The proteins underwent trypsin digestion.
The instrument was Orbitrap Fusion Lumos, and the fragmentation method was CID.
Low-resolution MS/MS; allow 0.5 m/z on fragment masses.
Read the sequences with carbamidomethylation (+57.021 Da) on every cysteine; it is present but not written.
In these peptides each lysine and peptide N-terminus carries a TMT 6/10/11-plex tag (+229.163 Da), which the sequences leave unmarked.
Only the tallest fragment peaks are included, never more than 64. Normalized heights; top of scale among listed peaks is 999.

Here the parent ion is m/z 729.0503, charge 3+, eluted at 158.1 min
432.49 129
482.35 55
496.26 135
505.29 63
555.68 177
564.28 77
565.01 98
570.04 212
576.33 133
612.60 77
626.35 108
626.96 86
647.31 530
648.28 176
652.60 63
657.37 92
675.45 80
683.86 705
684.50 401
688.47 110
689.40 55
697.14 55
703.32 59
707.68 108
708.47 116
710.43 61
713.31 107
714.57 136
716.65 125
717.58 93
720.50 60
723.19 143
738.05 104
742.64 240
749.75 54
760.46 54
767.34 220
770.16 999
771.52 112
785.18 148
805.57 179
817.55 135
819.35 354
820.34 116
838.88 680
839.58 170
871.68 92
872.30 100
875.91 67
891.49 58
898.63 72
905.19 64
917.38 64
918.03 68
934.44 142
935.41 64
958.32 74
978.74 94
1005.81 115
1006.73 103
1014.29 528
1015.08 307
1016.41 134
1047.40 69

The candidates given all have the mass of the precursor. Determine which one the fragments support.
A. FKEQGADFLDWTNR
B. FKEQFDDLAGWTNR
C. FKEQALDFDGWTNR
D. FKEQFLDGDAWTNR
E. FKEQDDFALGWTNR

Answer: D
Counting the matched b and y ions gives 7 for A, 12 for B, 8 for C, 15 for D and 11 for E.

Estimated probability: 99%
Identified fragments: b3++ 432.49, b5++ 570.04, y4+ 576.33, b6++ 626.35, y5+ 647.31, y5+ M+1 648.28, b7++ 683.86, parent-H2O+++ 723.19, b9++ 770.16, b10++ 805.57, y7+ 819.35, y7+ M+1 820.34, b11++ 898.63, y13++ 905.19, y8-NH3+ 917.38, y8+ 934.44, y8+ M+1 935.41, y9+ 1047.40